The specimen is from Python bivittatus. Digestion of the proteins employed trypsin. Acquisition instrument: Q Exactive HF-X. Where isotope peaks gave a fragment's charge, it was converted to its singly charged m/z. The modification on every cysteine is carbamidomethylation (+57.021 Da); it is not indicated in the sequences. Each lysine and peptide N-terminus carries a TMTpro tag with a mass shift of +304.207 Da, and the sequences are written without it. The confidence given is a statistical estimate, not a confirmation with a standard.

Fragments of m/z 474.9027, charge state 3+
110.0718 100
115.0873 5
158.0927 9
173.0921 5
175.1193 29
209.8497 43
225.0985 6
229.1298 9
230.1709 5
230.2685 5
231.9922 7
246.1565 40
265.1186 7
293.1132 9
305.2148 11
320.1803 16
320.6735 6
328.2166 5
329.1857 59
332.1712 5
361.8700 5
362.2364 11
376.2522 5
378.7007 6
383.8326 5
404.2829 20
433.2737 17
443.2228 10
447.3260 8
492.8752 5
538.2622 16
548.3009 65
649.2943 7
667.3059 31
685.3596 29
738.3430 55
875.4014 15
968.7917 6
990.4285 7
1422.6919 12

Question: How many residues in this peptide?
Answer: Number of residues: 9.

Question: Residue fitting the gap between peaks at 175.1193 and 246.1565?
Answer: The match is alanine (A): gap 71.0372, residue mass 71.0371.

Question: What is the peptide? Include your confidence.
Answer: QDHAEYEAR
Certainty: near certain

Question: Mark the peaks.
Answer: 110.0718 [H immonium] | 158.0927 [y1-NH3+] | 175.1193 [y1+] | 229.1298 [y2-NH3+] | 246.1565 [y2+] | 265.1186 [int EY-CO] | 293.1132 [int EY] | 305.2148 [intact tag] | 378.7007 [b4++] | 433.2737 [b1+] | 443.2228 [b5++] | 538.2622 [y4+] | 548.3009 [b2+] | 649.2943 [y5-H2O+] | 667.3059 [y5+] | 685.3596 [b3+] | 738.3430 [y6+] | 875.4014 [y7+] | 990.4285 [y8+] | 1422.6919 [p+]

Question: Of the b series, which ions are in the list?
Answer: b1, b2, b3, b4 and b5.

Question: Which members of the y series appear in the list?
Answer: y1, y2, y4, y5, y6, y7 and y8.